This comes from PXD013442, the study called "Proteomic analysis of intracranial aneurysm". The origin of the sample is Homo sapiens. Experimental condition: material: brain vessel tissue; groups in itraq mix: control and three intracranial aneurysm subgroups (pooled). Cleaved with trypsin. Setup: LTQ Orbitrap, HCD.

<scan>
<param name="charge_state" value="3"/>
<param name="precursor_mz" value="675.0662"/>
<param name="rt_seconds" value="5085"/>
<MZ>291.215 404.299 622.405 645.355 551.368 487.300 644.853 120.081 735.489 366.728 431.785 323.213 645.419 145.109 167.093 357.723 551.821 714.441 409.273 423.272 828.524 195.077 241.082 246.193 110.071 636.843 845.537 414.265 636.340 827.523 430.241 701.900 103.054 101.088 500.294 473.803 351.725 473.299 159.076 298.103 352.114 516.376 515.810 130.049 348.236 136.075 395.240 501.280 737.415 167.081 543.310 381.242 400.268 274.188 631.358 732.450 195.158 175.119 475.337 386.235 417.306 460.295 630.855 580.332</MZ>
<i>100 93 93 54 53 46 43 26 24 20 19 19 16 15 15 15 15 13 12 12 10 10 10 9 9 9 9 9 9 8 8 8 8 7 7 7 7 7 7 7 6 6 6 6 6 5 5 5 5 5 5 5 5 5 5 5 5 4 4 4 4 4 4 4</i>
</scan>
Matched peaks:
120.081 Imm-F
145.109 whole tag
274.188 y1-NH3+
291.215 y1+
323.213 b3++
357.723 b4-H2O++
366.728 b4++
404.299 y2+
414.265 b5-H2O++
417.306 b1+
423.272 b5++
487.300 b6++
516.376 b2+
543.310 b7-NH3++
551.368 y3+
551.821 b7++
622.405 y4+
636.340 b8-NH3++
636.843 b8-NH3++ isotope
644.853 b8++
645.355 b8++ isotope
645.419 b3+
714.441 b4-H2O+
732.450 b4+
735.489 y5+
827.523 b5-H2O+
845.537 b5+
Possible peptides: {"(itraq4)-K(itraq4)VESLQEE(cam)IAFLK(itraq4)": "55%", "(itraq4)-K(itraq4)VESLQE(cam)EIAFLK(itraq4)": "20%"}
Precursor neutral mass: 2022.177 Da